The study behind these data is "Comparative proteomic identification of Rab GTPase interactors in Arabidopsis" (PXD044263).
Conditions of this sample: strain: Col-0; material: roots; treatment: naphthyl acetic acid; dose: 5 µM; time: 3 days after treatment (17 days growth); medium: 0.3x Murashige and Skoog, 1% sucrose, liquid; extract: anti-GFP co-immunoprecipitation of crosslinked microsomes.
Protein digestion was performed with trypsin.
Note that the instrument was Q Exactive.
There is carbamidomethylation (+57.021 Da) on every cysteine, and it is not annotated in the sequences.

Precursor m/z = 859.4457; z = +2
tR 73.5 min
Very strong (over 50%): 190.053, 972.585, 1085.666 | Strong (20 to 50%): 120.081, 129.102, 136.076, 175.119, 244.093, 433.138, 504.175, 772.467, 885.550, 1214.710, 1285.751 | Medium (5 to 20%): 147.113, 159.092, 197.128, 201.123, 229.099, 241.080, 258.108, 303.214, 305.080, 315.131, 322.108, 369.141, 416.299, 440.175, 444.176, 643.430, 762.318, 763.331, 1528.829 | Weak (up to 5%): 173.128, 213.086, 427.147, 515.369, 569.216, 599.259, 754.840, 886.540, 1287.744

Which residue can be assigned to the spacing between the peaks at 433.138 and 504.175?
The observed gap, 71.037, agrees with the residue mass of alanine (A), 71.037.

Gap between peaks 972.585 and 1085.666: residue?
The distance between the peaks is 113.081, which fits the residue mass of leucine or isoleucine (L/I), 113.084.

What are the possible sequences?
(ac)-M(ox)DQAELSIEQVLKR (0.99)

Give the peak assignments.
y1 at 175.119, y2 at 303.214, y3 at 416.299, y4 at 515.369, y5 at 643.430, y6 at 772.467, y7 at 885.550, y8 at 972.585, y9 at 1085.666, y10 at 1214.710, y11 at 1285.751, y13 at 1528.829, b1 at 190.053, b2 at 305.080, b3 at 433.138, b4 at 504.175, b2-CH4SO at 241.080, b3-CH4SO at 369.141, b4-CH4SO at 440.175, internal LS-CO at 173.128, internal LS at 201.123, internal DQ at 244.093, internal EQ at 258.108, internal DQA at 315.131, internal DQAE at 444.176

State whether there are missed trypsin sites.
The missed-cleavage count is 1, with no cut after K13.